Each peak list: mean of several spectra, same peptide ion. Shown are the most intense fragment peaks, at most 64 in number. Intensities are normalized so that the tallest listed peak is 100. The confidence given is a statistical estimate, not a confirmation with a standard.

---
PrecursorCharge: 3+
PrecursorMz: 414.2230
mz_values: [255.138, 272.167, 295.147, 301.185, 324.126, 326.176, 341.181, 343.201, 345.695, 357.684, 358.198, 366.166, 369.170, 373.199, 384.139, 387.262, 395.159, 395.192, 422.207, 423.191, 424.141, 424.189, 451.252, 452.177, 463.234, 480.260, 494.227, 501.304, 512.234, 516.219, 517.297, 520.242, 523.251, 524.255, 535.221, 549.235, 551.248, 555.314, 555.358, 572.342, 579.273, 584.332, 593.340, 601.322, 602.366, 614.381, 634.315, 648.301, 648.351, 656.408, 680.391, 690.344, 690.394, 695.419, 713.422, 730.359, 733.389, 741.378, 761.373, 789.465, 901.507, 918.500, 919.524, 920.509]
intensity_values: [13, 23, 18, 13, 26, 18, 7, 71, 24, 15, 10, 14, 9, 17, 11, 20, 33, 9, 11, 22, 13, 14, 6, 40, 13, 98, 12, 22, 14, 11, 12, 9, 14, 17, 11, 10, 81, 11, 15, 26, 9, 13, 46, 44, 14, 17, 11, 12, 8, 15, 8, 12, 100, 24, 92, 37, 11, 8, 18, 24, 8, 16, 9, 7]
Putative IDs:
1. GAGHEVPLHAPR (prob. 0.99)
Share of listed intensity explained: 52%; Bonds covered: 7 of 11; Residues whose order the peaks leave open: G1-H4, P11-R12
Peak labels: 255.14 is y2-NH3, 272.17 is y2, 324.13 is int. GHE, 326.18 is y3-NH3, 343.20 is y3, 345.70 is y6²⁺, 366.17 is int. HEV, 395.16 is int. AGHE, 423.19 is int. GHEV, 424.19 is a5, 452.18 is b5, 463.23 is y4-NH3, 480.26 is y4, 523.25 is a6, 551.25 is b6, 593.34 is y5, 648.30 is b7, 690.39 is y6, 733.39 is a8, 761.37 is b8, 789.47 is y7, 918.50 is y8

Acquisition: Sample source (organism): Zea mays. Tandem mass spectra were obtained by CID.